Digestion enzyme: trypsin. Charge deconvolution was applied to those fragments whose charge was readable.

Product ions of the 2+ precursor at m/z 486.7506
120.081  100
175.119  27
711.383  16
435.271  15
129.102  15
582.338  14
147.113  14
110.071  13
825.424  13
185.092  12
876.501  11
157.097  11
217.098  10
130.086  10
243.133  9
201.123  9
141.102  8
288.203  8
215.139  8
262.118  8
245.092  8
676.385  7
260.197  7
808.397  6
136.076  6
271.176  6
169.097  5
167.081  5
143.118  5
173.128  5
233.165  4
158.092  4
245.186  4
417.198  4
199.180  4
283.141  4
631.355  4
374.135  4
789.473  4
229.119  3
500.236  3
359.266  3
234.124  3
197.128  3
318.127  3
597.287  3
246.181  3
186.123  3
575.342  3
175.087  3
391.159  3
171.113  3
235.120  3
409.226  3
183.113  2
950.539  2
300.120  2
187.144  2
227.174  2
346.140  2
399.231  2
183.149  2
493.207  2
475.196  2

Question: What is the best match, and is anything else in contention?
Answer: FNEFFIR
Confidence in the match: high, 99%

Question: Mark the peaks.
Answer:
ion	m/z
imm. F	120.081
y1-NH3	158.092
y1	175.119
a2	234.124
b2-NH3	245.092
b2	262.118
y2-NH3	271.176
y2	288.203
b3-NH3	374.135
b3	391.159
y3	435.271
y4	582.338
y5	711.383
y6-NH3	808.397
y6	825.424